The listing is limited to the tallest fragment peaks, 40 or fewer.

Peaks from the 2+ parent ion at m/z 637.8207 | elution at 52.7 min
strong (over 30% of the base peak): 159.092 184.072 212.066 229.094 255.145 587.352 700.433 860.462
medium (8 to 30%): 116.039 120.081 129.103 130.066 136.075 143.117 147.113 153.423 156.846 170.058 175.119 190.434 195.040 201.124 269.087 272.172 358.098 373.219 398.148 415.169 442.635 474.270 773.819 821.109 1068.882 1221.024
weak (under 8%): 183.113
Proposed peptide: NNWC[+57.0215]LLTTPR
Estimated probability: 99%
Other possibilities: -
Precursor error: +2.4 ppm; Explained intensity: 63%; Bond coverage: 8 of 9; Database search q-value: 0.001; Precursor neutral mass: 1273.627 Da; Cleavage: one end was not made by the enzyme; Order not shown by the fragments: none
What each peak is:
y7 860.462
y6 700.433
immonium W 159.092
y5 587.352
b2 229.094
y2-NH3 255.145
b2-NH3 212.066
y4 474.270
y2 272.172
b3-NH3 398.148
y1 175.119
y3 373.219
b3 415.169

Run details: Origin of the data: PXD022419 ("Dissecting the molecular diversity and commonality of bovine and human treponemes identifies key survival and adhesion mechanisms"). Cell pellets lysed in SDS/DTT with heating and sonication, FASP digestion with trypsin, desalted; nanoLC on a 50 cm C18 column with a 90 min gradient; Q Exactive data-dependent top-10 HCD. Experimental condition: material: cell pellet. The peptides result from digestion with trypsin. The instrument was Q Exactive.